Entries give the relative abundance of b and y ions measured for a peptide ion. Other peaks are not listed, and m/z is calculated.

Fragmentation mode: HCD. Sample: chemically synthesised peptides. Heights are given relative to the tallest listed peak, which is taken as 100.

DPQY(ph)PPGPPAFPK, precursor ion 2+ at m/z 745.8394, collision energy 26
213.09 = 2 = b2
244.17 = 7 = y2
341.15 = 9 = b3
391.23 = 2 = y3
454.26 = 6 = y9(2+)
462.27 = 1 = y4
559.32 = 1 = y5
584.18 = 60 = b4
639.80 = 5 = y11(2+)
656.38 = 5 = y6
681.23 = 3 = b5
688.33 = 10 = y12(2+)
713.40 = 5 = y7
810.45 = 9 = y8
835.30 = 1 = b7
907.50 = 100 = y9
1100.44 = 1 = b10
1150.53 = 11 = y10
1247.51 = 3 = b11

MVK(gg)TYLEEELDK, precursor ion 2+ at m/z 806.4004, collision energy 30
147.11 = 11 = y1
231.12 = 12 = b2
262.14 = 14 = y2
375.22 = 13 = y3
473.25 = 42 = b3
504.27 = 11 = y4
574.30 = 7 = b4
633.31 = 12 = y5
691.35 = 66 = y10(2+)
737.37 = 4 = b5
740.88 = 17 = y11(2+)
762.35 = 26 = y6
850.45 = 4 = b6
875.44 = 33 = y7
1038.50 = 50 = y8
1139.55 = 100 = y9
1381.68 = 32 = y10
1480.75 = 3 = y11

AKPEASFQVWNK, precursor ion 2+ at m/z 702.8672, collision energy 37
147.11 = 34 = y1
200.14 = 56 = b2
261.16 = 90 = y2
297.19 = 4 = b3
426.23 = 5 = b4
447.24 = 100 = y3
546.30 = 52 = y4
603.30 = 31 = y10(2+)
667.35 = 3 = y11(2+)
674.36 = 21 = y5
731.37 = 22 = b7
821.43 = 23 = y6
859.43 = 5 = b8
908.46 = 38 = y7
958.50 = 6 = b9
979.50 = 72 = y8
1108.54 = 43 = y9
1205.59 = 47 = y10

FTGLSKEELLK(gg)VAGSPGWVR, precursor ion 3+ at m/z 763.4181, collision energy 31
175.12 = 6 = y1
249.12 = 10 = b2
274.19 = 2 = y2
306.14 = 6 = b3
307.67 = 2 = y5(2+)
419.23 = 4 = b4
503.27 = 2 = b9(2+)
506.26 = 2 = b5
517.29 = 7 = y4
585.82 = 9 = y10(2+)
614.34 = 28 = y5
634.36 = 3 = b6
642.36 = 2 = y11(2+)
680.88 = 11 = b11(2+)
701.37 = 14 = y6
730.41 = 4 = b12(2+)
758.39 = 69 = y7
763.43 = 40 = y13(2+)
765.93 = 3 = b13(2+)
829.43 = 100 = y8
837.96 = 2 = b15(2+)
892.00 = 3 = y15(2+)
892.44 = 9 = b8
928.50 = 59 = y9
935.51 = 9 = y16(2+)
992.05 = 2 = y17(2+)
1005.53 = 18 = b9
1020.57 = 11 = y18(2+)
1071.09 = 4 = y19(2+)
1118.61 = 26 = b10
1170.64 = 9 = y10
1283.72 = 3 = y11

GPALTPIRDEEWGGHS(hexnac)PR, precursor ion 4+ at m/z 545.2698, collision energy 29
155.08 = 100 = b2
175.12 = 1 = y1
226.12 = 83 = b3
272.17 = 11 = y2
339.20 = 15 = b4
350.17 = 4 = y4(2+)
407.20 = 2 = y6(2+)
440.25 = 12 = b5
500.24 = 9 = y7(2+)
562.28 = 12 = y3
580.28 = 33 = y13(3+)
613.96 = 44 = y14(3+)
651.65 = 29 = y15(3+)
675.33 = 59 = y16(3+)
683.34 = 1 = b12(2+)
699.34 = 2 = y4
711.85 = 1 = b13(2+)
740.36 = 4 = b14(2+)
756.36 = 4 = y5
813.38 = 9 = y6
869.91 = 43 = y13(2+)
920.43 = 19 = y14(2+)
999.46 = 1 = y7
1179.60 = 3 = b11

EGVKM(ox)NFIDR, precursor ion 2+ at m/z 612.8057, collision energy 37
175.12 = 100 = y1
187.07 = 40 = b2
286.14 = 2 = b3
290.15 = 21 = y2
403.23 = 25 = y3
470.24 = 26 = y7(2+)
519.77 = 2 = y8(2+)
548.28 = 8 = y9(2+)
550.30 = 32 = y4
664.34 = 92 = y5
675.31 = 2 = b6
811.38 = 43 = y6
939.47 = 17 = y7

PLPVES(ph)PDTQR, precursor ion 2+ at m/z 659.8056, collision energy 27
175.12 = 5 = y1
211.14 = 18 = b2
308.20 = 2 = b3
404.23 = 5 = y3
554.74 = 100 = y9(2+)
611.28 = 11 = y10(2+)
616.30 = 16 = y5
783.30 = 3 = y6
912.35 = 5 = y7
1108.47 = 26 = y9

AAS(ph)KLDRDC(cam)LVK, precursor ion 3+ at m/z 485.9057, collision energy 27
143.08 = 28 = b2
147.11 = 100 = y1
246.18 = 16 = y2
310.08 = 5 = b3
395.72 = 26 = y6(2+)
469.21 = 5 = b8(2+)
509.77 = 63 = y8(2+)
519.30 = 15 = y4
549.23 = 21 = b9(2+)
573.82 = 38 = y9(2+)
605.77 = 24 = b10(2+)
634.32 = 6 = y5
655.30 = 14 = b11(2+)
657.32 = 29 = y10(2+)

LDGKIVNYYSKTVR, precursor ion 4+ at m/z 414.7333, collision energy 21
229.12 = 3 = b2
375.24 = 2 = y3
377.22 = 1 = y6(2+)
414.23 = 3 = b4
457.60 = 1 = y11(3+)
458.75 = 2 = y7(2+)
476.61 = 27 = y12(3+)
514.95 = 100 = y13(3+)
565.30 = 4 = y9(2+)
590.36 = 2 = y5
621.85 = 8 = y10(2+)